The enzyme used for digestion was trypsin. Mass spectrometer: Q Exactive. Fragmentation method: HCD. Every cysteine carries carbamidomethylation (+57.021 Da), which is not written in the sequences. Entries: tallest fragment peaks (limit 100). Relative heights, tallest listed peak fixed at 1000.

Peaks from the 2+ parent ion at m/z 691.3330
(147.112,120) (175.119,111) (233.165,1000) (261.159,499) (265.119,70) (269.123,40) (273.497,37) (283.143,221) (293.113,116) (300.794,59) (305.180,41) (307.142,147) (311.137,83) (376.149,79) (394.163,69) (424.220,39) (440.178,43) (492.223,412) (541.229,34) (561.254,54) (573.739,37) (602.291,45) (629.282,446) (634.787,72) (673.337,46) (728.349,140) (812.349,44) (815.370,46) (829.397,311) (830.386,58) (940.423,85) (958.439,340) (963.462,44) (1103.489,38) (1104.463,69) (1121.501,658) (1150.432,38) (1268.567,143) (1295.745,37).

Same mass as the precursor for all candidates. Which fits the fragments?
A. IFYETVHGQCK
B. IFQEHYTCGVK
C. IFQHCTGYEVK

A; IFYETVHGQCK.

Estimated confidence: 0.99
Peaks accounted for:
y1: 147.11
a2: 233.17
b2: 261.16
int(YE-CO): 265.12
int(FY-CO): 283.14
int(YE): 293.11
y2: 307.14
int(FY): 311.14
b3: 424.22
int(FYE): 440.18
y4: 492.22
int(FYET): 541.23
y9^2: 561.25
y5: 629.28
y10^2: 634.79
y6: 728.35
y7: 829.40
y8-H2O: 940.42
y8: 958.44
y9-H2O: 1103.49
y9-NH3: 1104.46
y9: 1121.50
y10: 1268.57